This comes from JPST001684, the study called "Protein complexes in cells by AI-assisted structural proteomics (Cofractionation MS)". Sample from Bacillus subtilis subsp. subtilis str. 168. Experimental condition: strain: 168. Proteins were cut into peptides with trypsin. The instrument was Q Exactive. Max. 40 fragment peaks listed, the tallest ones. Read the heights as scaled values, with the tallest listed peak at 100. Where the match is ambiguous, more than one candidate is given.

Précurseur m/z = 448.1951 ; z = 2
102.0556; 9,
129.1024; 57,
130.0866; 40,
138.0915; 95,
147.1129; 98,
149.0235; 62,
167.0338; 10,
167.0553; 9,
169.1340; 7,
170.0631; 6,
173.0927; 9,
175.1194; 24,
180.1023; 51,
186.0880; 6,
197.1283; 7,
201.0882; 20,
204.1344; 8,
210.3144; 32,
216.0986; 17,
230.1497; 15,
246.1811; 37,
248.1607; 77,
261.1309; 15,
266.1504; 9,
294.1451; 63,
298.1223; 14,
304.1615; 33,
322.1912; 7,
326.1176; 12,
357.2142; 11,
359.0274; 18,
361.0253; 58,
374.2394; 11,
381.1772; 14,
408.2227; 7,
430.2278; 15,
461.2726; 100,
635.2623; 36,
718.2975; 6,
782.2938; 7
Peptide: LM(+15.99)SEDER (probable)
Molecular formula: C34H58N10O16S | Calculated mass: 894.3753 Da | Backbone bonds with an ion: 4 of 6 | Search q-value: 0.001 | Protein: Vegetative catalase (katA, P26901) | Position in protein: 427-433 | Organism: Bacillus subtilis
Interpreted peaks: 635.2623 [y5], 304.1615 [y2], 175.1194 [y1], 261.1309 [b2], 102.0556 [Imm-E], 197.1283 [b2-64], 782.2938 [y6], 718.2975 [y6-64]